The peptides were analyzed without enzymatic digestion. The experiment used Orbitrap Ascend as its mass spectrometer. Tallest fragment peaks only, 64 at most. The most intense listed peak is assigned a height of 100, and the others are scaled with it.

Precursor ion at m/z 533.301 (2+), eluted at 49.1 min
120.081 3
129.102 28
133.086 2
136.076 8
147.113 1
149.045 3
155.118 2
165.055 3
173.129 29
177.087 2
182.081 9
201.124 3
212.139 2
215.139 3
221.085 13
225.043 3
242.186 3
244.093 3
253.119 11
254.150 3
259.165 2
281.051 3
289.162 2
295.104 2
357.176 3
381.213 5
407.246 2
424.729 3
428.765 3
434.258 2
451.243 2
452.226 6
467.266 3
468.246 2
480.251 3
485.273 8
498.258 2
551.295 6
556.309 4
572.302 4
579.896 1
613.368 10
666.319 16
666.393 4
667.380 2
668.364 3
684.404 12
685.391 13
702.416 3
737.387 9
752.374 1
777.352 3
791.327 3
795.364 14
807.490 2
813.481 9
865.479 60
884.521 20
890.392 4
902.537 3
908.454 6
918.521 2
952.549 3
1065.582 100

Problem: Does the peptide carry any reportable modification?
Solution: No, nothing to report.

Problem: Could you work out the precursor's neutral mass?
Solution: Neutral mass = 2 × (m/z − 1.00728) = 1064.587 Da.

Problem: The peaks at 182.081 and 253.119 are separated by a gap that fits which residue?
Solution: Taking the difference yields 71.038, in agreement with alanine (A), residue mass 71.037.

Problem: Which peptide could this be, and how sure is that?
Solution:
1) SIKDQLKAY (prob. 99%)

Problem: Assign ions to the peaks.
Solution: Imm-Y (136.076), a(2) (173.129), y(1) (182.081), b(2) (201.124), y(2) (253.119), int DQL (357.176), y(3) (381.213), b(7)(2+) (407.246), y(7)-NH3(2+) (424.729), int IKDQ (485.273), b(5) (572.302), b(6)-H2O (667.380), b(6)-NH3 (668.364), b(6) (685.391), y(6) (737.387), b(7) (813.481), y(7) (865.479), b(8) (884.521)

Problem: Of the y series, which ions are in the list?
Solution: y1, y2, y3, y6 and y7.

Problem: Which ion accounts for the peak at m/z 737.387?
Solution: The m/z 737.387 peak is y(6), meaning the last 6 residues (DQLKAY), charge 1+.